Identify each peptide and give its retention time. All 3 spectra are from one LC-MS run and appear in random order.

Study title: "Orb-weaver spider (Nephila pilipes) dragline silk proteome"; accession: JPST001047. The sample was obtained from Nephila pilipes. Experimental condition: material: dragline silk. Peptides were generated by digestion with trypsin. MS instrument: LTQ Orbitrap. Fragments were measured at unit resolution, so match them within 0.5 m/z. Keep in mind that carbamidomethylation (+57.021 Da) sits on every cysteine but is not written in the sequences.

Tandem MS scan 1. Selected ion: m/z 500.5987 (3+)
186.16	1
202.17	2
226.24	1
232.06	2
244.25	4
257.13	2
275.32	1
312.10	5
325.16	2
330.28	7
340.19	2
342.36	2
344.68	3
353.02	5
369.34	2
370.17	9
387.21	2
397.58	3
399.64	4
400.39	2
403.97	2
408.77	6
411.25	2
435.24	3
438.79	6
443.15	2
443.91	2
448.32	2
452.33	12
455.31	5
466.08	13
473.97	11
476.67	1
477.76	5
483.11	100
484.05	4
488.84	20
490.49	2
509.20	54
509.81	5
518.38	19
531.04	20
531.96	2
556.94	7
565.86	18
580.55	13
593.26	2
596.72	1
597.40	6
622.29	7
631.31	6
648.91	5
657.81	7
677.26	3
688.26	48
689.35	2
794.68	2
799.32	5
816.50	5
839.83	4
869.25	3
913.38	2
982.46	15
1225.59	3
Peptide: ANALINSQGINEGAK, confident, 99%
Peak labels: 344.68 (y7 2+); 370.17 (b4); 408.77 (y8 2+); 435.24 (b9 2+); 452.33 (y9 2+); 455.31 (a5); 466.08 (b5-NH3); 483.11 (b5 or b10-H2O 2+); 509.20 (y10 2+); 518.38 (y5); 565.86 (y11 2+); 597.40 (b6); 622.29 (y12 2+); 631.31 (y6); 657.81 (y13 2+); 677.26 (b14 2+); 688.26 (y7); 689.35 (y7 13C); 799.32 (y8-NH3); 816.50 (y8); 869.25 (b9); 982.46 (b10); 1225.59 (b12)
Retention time: 41.9 min

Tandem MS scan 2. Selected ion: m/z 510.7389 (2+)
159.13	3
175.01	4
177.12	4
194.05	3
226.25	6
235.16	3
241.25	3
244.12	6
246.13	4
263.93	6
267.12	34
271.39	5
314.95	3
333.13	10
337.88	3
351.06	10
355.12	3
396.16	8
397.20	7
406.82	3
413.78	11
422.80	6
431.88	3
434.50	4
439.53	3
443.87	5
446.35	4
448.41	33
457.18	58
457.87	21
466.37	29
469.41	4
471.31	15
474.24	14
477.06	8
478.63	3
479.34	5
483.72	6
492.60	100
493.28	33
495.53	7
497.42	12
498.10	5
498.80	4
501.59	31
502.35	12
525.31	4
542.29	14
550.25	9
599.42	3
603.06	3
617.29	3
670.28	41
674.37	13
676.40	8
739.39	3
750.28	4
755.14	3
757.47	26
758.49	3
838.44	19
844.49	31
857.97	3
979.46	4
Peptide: NRAEAGASSSA, confident, 99%
Peak labels: 159.13 (y2-H2O); 177.12 (y2); 246.13 (y3-H2O); 333.13 (y4-H2O); 351.06 (y4); 466.37 (b10 2+); 471.31 (b4); 479.34 (y6); 501.59 (precursor-H2O 2+); 525.31 (b5-NH3); 542.29 (b5); 550.25 (y7); 599.42 (b6); 670.28 (b7); 739.39 (b8-H2O); 750.28 (y9); 757.47 (b8); 758.49 (b8 13C); 844.49 (b9)
Retention time: 20.1 min

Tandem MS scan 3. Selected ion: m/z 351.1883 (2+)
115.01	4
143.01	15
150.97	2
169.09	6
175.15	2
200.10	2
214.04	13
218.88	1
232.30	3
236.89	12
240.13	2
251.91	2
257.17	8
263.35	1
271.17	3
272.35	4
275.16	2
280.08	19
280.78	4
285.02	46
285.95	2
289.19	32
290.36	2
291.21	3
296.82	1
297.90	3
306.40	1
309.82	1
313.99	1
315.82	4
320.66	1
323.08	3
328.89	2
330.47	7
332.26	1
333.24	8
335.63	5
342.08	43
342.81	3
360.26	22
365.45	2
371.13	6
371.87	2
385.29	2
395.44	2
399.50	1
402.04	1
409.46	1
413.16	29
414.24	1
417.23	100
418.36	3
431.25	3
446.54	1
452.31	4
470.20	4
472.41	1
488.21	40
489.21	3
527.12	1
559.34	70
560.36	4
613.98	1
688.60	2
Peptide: AAAAGAGGR, confident, 99%
Peak labels: 115.01 (a2); 143.01 (b2); 214.04 (b3); 257.17 (a4); 280.08 (y7 2+); 285.02 (b4); 289.19 (y3); 315.82 (y8 2+); 360.26 (y4); 413.16 (b6); 414.24 (b6 13C); 417.23 (y5); 418.36 (y5 13C); 452.31 (b7-H2O); 470.20 (b7); 488.21 (y6); 489.21 (y6 13C); 559.34 (y7); 560.36 (y7 13C)
Retention time: 18.0 min